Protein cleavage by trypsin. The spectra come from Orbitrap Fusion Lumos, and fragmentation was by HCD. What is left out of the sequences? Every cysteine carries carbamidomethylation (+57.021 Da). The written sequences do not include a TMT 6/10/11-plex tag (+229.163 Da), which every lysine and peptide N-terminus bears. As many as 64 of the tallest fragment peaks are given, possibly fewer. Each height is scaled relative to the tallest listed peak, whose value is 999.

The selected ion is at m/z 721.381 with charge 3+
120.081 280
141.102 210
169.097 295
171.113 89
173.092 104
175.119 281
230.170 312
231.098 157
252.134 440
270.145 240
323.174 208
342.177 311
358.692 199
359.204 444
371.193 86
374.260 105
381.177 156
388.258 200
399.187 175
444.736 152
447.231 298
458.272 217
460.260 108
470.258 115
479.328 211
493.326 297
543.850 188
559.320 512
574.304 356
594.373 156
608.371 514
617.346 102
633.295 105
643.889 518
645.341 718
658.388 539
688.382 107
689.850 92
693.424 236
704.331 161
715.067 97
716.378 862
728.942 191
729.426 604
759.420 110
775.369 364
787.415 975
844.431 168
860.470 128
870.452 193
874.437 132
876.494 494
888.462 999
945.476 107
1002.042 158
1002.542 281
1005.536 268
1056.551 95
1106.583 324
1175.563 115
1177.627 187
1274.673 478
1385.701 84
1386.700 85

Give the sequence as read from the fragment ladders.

Precursor: m/z 721.381; charge: 3+; neutral mass: 2161.121 Da.

Reading from the C-terminal end, the y series starts at water plus a proton (19.018):
y1 175.119: +156.101 = R
y3 359.204: +184.085 = possibly P + S (order not shown)
y4 458.272: +99.068 = V
y5 559.320: +101.048 = T
y6 658.388: +99.068 = V
y7 729.426: +71.038 = A
y8 876.494: +147.068 = F
y9 1005.536: +129.042 = E
y10 1106.583: +101.047 = T
y11 1177.627: +71.044 = A
y12 1274.673: +97.046 = P
Step from the final y ion to the whole peptide (MH+): 887.46 = a gap of unknown composition

The b ladder begins at 1.007 (a proton) and is read from the N-terminus:
b2 460.260: +459.253 = possibly E + T, or M + V, after taking off the terminal +229.16 (order not shown)
b3 574.304: +114.044 = N
b4 645.341: +71.037 = A
b5 716.378: +71.037 = A
b6 787.415: +71.037 = A
b7 888.462: +101.047 = T
b9 1056.551: +168.089 = possibly A + P (order not shown)

These singly charged ions give only part of the sequence: <gap 459.253>NAAATPATEFAVTV<gap 184.085>R.

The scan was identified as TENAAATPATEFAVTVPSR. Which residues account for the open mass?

The gap of 459.253 is (tmt)-TE, calculated 459.253.
The gap of 184.085 is PS, calculated 184.085.
The whole peptide comes to 2161.122 Da, against 2161.121 measured.

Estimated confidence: very strong, 99%
Labelled peaks:
888.462 b7
787.415 b6
716.378 b5
645.341 b4
729.426 y7
658.388 y6
559.320 y5
876.494 y8
1274.673 y12
359.204 y3
252.134 int. ATP-H2O
574.304 b3
1106.583 y10
230.170 whole tag
342.177 y3-NH3
169.097 int. PA
175.119 y1
120.081 F immonium
1005.536 y9
270.145 int. ATP
458.272 y4
141.102 int. PA-CO
870.452 b7-H2O
1177.627 y11
399.187 int. PATE
231.098 int. TE
860.470 a7
759.420 a6
460.260 b2
688.382 a5
173.092 int. AT
617.346 a4
1056.551 b9
171.113 int. AV
371.193 int. TPAT
Looks chimeric with: SKTPLTEAVAAADSQGR (3+, m/z 720.74): y4 447.231, y6 633.295, y7 704.331, y8 775.369, y9 874.437, y10 945.476, y12 1175.563, y14 1385.701